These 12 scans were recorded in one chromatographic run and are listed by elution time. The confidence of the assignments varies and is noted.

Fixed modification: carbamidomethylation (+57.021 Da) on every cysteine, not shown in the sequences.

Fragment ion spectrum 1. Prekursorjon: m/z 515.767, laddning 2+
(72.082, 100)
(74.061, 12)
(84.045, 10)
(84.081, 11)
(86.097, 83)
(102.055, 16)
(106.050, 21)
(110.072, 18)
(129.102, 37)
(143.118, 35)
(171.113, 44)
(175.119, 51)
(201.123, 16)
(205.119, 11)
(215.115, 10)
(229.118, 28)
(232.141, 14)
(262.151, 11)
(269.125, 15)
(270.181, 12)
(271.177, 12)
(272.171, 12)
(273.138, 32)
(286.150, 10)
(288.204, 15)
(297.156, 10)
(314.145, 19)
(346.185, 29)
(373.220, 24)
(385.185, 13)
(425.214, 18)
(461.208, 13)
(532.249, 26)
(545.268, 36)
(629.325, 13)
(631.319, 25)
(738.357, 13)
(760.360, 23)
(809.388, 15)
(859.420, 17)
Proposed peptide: AVVEVADGGGR via the M+1 peak
Posterior probability: 0.90
Other contenders: none in contention
Modified residues: none; Backbone bonds with an ion: 8 of 10; Precursor neutral mass: 1029.519 Da (M+1 peak)
Assignments:
175.12,y1
232.14,y2
346.19,y4
461.21,y5
532.25,y6
631.32,y7
760.36,y8
171.11,b2
270.18,b3
215.12,y2-NH3
143.12,a2
201.12,internal VE-CO
229.12,internal VE
72.08,imm. V
84.05,imm. E-H2O
102.06,imm. E

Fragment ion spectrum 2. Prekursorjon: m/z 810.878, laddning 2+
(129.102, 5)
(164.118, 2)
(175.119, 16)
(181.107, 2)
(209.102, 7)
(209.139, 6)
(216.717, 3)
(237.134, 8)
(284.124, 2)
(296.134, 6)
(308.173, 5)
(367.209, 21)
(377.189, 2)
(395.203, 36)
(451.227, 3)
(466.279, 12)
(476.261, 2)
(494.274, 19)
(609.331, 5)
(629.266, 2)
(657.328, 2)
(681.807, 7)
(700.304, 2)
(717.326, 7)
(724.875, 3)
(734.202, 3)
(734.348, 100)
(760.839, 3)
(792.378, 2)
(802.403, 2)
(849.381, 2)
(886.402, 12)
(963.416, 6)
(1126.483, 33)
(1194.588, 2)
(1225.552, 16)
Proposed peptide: VSAHVYNDPGEFER via the M+1 peak
Posterior probability: 0.99
Other contenders: none in contention
Modified residues: none; Backbone bonds with an ion: 10 of 13; Precursor neutral mass: 1619.741 Da (M+1 peak)
Assignments:
175.12,y1
451.23,y3
734.35,y6
849.38,y7
963.42,y8
1126.48,y9
1225.55,y10
681.81,y11++
717.33,y12++
760.84,y13++
395.20,b4
494.27,b5
657.33,b6
886.40,b8
377.19,b4-H2O
476.26,b5-H2O
367.21,a4
466.28,a5
181.11,internal AH-CO
209.10,internal AH
209.14,internal HV-CO
237.13,internal HV
284.12,internal PGE
296.13,internal SAH
308.17,internal AHV

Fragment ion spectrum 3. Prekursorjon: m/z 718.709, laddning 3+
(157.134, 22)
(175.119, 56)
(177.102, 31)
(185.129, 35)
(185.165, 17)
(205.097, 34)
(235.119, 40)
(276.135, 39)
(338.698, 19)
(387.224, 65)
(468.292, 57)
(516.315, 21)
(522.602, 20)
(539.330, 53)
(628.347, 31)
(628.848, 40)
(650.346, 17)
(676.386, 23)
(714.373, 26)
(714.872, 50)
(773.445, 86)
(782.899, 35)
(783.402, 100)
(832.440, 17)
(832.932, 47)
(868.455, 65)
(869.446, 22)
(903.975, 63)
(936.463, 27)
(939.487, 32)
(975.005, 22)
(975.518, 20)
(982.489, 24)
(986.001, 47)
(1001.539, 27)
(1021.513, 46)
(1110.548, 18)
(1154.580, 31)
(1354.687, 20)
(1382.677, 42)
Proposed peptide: GFAAAAVHGDLGQGQ[Deamidated]REQALR via the M+1 peak
Posterior probability: 0.35
Other contenders: GFAAAAVHGDLGQ[Deamidated]GQREQALR via the M+1 peak, 0.30; GFAAAAVHGDLGQGQREQ[Deamidated]ALR via the M+1 peak, 0.25
Precursor neutral mass: 2153.105 Da (M+1 peak)
Assignments for the first candidate:
175.12,y1
628.85,y11++
714.87,y13++
783.40,y14++
832.93,y15++
868.46,y16++
903.98,y17++
939.49,y18++
975.01,y19++
650.35,y19+++
205.10,b2
276.14,b3
1354.69,y12-NH3
177.10,a2
157.13,internal AL-CO
185.13,internal AL

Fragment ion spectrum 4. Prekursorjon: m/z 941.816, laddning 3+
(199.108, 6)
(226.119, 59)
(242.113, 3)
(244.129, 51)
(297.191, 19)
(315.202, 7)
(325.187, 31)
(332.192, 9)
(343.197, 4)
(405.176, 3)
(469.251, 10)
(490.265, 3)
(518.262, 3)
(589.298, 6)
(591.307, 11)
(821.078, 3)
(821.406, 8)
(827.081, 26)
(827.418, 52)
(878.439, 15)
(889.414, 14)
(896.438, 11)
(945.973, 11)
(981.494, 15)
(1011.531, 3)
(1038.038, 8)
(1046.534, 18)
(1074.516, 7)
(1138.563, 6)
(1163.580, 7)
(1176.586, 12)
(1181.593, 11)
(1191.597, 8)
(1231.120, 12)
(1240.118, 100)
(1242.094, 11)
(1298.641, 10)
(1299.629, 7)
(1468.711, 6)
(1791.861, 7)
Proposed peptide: AATVPGSYLAVSHVTADERAEQVHGAGK via the M+2 peak
Posterior probability: 0.90
Other contenders: none in contention
Modified residues: none; Backbone bonds with an ion: 11 of 27; Precursor neutral mass: 2822.426 Da (M+2 peak)
Assignments:
332.19,y4
469.25,y5
1181.59,y11
591.31,y11++
1468.71,y14
1791.86,y17
896.44,y17++
945.97,y18++
981.49,y19++
1038.04,y20++
1191.60,y23++
1240.12,y24++
244.13,b3
343.20,b4
878.44,y9-H2O
1163.58,y11-H2O
1231.12,y24-H2O++
226.12,b3-H2O
325.19,b4-H2O
315.20,a4
242.11,internal PGS
405.18,internal PGSY
518.26,internal PGSYL
589.30,internal PGSYLA

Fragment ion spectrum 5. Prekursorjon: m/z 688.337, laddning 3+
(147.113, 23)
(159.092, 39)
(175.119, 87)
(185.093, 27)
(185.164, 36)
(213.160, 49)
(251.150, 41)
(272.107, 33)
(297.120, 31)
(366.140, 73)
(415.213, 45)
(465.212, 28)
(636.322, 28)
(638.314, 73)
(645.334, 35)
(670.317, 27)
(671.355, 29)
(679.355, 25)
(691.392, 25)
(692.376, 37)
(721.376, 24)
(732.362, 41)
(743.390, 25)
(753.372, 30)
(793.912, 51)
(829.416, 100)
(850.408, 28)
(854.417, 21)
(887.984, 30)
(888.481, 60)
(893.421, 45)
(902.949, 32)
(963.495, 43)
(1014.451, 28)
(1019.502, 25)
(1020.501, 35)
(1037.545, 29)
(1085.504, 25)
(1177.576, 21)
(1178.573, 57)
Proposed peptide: LHVNLN[Deamidated]WNQNPSGGQQQK
Posterior probability: 0.35
Other contenders: LHVNLNWN[Deamidated]QNPSGGQQQK, 0.15; LHVN[Deamidated]LNWNQNPSGGQQQK, 0.15; LHVNLNWNQN[Deamidated]PSGGQQQK, 0.15; something unlisted, 0.20
These differ only in where the modification sits.
Precursor neutral mass: 2061.989 Da
Assignments for the first candidate:
147.11,y1
645.33,y6
732.36,y7
829.42,y8
415.21,y8++
251.15,b2
692.38,b6
159.09,imm. W

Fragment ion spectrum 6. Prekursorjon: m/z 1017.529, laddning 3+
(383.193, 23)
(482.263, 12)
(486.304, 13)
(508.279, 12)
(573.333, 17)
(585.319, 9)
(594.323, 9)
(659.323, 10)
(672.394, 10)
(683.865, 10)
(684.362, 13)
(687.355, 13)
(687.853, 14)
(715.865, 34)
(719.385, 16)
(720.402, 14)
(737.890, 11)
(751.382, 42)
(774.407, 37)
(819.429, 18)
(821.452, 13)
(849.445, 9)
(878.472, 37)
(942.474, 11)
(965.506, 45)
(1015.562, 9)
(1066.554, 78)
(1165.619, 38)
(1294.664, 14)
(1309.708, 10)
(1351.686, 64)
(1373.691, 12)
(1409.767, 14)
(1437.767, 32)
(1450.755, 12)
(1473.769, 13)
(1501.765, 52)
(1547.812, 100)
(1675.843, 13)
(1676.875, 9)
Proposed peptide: AIPRPHM[Oxidation]PVTAADGAPVGEVTSGTFSPTLR via the M+2 peak
Posterior probability: 0.98
Other contenders: none in contention
Modified residues: oxidation on M7; Backbone bonds with an ion: 18 of 29; Precursor neutral mass: 3049.565 Da (M+2 peak)
Assignments:
486.30,y4
573.33,y5
720.40,y6
821.45,y7
878.47,y8
965.51,y9
1066.55,y10
1165.62,y11
1294.66,y12
1351.69,y13
1450.76,y14
1547.81,y15
774.41,y15++
672.39,b6
819.43,b7
1015.56,b9
508.28,b9++
594.32,b11++
1373.69,b13
687.36,b13++
715.87,b14++
1501.77,b15
751.38,b15++
849.45,b17++
942.47,b19++
585.32,b11-H2O++
1309.71,b13-CH4SO
1437.77,b15-CH4SO
1473.77,a15
383.19,internal PVGE
482.26,internal PVGEV
687.85,b13++ M+1

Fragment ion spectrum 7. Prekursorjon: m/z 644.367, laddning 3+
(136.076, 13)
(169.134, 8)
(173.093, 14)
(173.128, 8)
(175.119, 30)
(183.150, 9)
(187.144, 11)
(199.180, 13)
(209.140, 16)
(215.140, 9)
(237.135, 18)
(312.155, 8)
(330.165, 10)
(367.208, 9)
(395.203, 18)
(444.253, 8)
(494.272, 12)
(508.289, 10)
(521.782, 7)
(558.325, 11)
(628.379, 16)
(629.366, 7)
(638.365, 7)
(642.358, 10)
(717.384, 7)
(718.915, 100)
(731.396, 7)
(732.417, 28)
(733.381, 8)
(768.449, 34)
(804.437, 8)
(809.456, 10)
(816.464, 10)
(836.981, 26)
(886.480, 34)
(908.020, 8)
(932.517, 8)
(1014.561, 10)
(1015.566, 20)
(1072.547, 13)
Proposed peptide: ASVHVPLRVVEDLAPATR via the M+1 peak
Posterior probability: 0.90
Other contenders: none in contention
Modified residues: none; Backbone bonds with an ion: 6 of 17; Precursor neutral mass: 1930.079 Da (M+1 peak)
Assignments:
175.12,y1
444.25,y4
628.38,y6
718.92,y13++
768.45,y14++
836.98,y15++
558.33,y15+++
395.20,b4
494.27,b5
367.21,a4
173.09,internal AT
209.14,internal VH-CO
237.14,internal VH

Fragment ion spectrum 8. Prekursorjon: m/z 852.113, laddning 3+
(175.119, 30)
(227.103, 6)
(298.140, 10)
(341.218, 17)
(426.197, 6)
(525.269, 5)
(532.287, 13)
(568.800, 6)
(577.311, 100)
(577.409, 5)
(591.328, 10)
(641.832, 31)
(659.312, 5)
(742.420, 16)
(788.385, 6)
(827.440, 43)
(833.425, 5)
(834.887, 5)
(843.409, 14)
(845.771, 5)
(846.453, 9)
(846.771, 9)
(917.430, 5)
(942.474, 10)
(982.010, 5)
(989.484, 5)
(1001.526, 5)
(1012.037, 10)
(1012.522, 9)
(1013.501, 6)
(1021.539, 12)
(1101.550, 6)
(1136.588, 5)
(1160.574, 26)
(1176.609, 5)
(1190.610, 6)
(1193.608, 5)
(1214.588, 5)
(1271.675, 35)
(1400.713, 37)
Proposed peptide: FRIDAANALIADEPPPRDTMALR via the M+1 peak
Posterior probability: 0.90
Other contenders: none in contention
Modified residues: none; Backbone bonds with an ion: 5 of 22; Precursor neutral mass: 2553.317 Da (M+1 peak)
Assignments:
175.12,y1
591.33,y5
577.31,y10++
641.83,y11++
532.29,b4
1271.68,b12
1400.71,b13
982.01,b18++
942.47,y8-NH3
1136.59,y10-NH3
568.80,y10-NH3++
845.77,precursor-H2O+++
227.10,internal EP

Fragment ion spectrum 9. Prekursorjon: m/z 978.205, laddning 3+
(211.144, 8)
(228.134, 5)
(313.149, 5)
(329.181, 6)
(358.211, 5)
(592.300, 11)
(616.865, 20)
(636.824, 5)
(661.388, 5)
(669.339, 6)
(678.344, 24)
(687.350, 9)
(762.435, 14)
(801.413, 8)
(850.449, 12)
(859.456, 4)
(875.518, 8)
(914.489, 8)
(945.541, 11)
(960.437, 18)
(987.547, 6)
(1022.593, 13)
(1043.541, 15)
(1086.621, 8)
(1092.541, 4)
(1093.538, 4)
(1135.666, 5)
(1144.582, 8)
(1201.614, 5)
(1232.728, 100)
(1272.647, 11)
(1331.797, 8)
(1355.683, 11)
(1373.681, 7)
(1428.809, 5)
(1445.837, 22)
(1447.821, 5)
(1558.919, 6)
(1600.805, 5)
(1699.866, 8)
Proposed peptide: STGGTKPATLETGATINVPLFITTGEKVK via the M+1 peak
Posterior probability: 0.99
Other contenders: none in contention
Modified residues: none; Backbone bonds with an ion: 15 of 28; Precursor neutral mass: 2931.593 Da (M+1 peak)
Assignments:
661.39,y6
762.44,y7
875.52,y8
1022.59,y9
1135.67,y10
1232.73,y11
616.87,y11++
1331.80,y12
1445.84,y13
1558.92,y14
801.41,b9
914.49,b10
1043.54,b11
1144.58,b12
1201.61,b13
1272.65,b14
636.82,b14++
1373.68,b15
687.35,b15++
1600.81,b17
1699.87,b18
850.45,b18++
1428.81,y13-NH3
592.30,b13-H2O++
1355.68,b15-H2O
678.34,b15-H2O++
211.14,internal PL
228.13,internal IN
329.18,internal TIN
358.21,internal PLF

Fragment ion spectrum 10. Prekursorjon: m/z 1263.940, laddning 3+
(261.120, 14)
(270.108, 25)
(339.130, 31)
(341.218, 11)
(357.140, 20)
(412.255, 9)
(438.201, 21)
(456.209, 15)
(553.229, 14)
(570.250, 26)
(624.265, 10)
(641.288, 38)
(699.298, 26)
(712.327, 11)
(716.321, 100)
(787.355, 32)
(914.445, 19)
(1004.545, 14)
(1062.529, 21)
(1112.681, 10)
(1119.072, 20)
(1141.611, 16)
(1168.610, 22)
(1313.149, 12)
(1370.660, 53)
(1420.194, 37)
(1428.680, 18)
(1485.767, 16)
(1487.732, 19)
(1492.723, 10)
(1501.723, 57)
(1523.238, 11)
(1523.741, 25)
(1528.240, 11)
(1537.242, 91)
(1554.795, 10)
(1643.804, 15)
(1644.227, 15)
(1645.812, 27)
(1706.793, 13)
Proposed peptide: VQLALEAAAHHSTGVCPPFHIVSSDDVYAPDGSVNAG via the M+1 peak
Posterior probability: 0.90
Other contenders: none in contention
Modified residues: only the fixed ones; Backbone bonds with an ion: 15 of 36; Precursor neutral mass: 3788.798 Da (M+1 peak)
Assignments:
261.12,y3
716.32,y8
787.36,y9
341.22,b3
412.26,b4
1004.55,b10
1141.61,b11
1485.77,b15
1645.81,b16
1062.53,b20++
1119.07,b21++
1168.61,b22++
1313.15,b25++
1370.66,b26++
1420.19,b27++
1501.72,b28++
1537.24,b29++
699.30,y8-NH3
1492.72,b28-H2O++
1528.24,b29-H2O++
1706.79,b33-NH3++
270.11,internal PDG
357.14,internal PDGS
456.21,internal PDGSV
570.25,internal PDGSVN

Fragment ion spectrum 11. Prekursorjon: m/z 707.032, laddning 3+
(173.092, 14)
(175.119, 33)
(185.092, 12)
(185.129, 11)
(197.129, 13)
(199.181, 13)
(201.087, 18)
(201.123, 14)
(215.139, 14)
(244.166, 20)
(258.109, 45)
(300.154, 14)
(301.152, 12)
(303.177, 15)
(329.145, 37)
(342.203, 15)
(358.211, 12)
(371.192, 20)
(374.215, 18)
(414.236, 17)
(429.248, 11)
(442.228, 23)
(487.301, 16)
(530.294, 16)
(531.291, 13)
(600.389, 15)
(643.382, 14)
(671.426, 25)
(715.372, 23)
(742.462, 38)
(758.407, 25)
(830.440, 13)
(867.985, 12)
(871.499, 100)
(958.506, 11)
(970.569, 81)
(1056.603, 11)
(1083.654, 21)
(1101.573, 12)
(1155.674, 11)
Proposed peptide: FGAELVADDVTELDLTANPK via the M+1 peak
Posterior probability: 0.90
Other contenders: none in contention
Modified residues: none; Backbone bonds with an ion: 8 of 19; Precursor neutral mass: 2118.074 Da (M+1 peak)
Assignments:
244.17,y2
358.21,y3
429.25,y4
530.29,y5
643.38,y6
758.41,y7
871.50,y8
1101.57,y10
371.19,y7-NH3++
258.11,internal GAE
342.20,internal ELV

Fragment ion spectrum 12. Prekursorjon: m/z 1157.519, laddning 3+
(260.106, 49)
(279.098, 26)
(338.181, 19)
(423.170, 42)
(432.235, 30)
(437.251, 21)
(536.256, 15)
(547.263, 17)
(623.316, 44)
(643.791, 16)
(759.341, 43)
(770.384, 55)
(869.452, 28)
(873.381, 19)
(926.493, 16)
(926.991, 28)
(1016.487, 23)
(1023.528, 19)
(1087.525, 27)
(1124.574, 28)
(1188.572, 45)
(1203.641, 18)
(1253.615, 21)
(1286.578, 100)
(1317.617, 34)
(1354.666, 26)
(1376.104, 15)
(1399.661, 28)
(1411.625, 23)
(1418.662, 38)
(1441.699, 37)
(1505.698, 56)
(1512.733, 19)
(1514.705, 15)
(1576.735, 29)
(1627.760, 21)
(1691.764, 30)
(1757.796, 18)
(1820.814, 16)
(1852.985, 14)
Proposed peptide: MQYLLAACLDEFKEN[Deamidated]EDLPNTTNPDDWAR
Posterior probability: 0.90
Other contenders: none in contention
Modified residues: deamidation on N15; Backbone bonds with an ion: 11 of 28; Precursor neutral mass: 3469.535 Da
Assignments:
432.24,y3
547.26,y4
759.34,y6
873.38,y7
1286.58,y11
643.79,y11++
1399.66,y12
1376.10,y23++
1411.63,y24++
260.11,b2
423.17,b3
536.26,b4

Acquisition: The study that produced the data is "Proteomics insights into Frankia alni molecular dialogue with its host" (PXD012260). Derived from Frankia alni ACN14a. Sample details: strain: ACN14a. Digestion was done with trypsin. MS/MS acquired on Q Exactive.